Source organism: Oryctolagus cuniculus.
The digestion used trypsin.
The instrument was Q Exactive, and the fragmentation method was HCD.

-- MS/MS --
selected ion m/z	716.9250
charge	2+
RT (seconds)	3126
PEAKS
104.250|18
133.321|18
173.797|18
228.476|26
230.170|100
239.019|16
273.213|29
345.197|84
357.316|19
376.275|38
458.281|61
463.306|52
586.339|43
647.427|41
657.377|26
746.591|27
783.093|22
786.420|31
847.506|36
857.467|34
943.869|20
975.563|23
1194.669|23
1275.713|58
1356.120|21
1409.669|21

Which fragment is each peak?
y1 +K[TMT6plex] at 376.28, y2 +S at 463.31, y4 +AL at 647.43, y6 +AE at 847.51, y7 +Q at 975.56, b1 +[TMT6plex]-D at 345.20, b2 +L at 458.28, b3 +Q at 586.34, b4 +A at 657.38, b5 +E at 786.42, whole tag at 230.17

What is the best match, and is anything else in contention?
* [TMT6plex]-DLQAEALSK[TMT6plex] (99%)

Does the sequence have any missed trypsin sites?
The peptide contains none.

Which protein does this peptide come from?
BAG family molecular chaperone regulator 1 (BAG1, G1SW75), residues 274 to 282; number of other genes with the same peptide: 1.

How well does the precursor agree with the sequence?
The computed m/z is 716.9242; the error is therefore +1.1 ppm.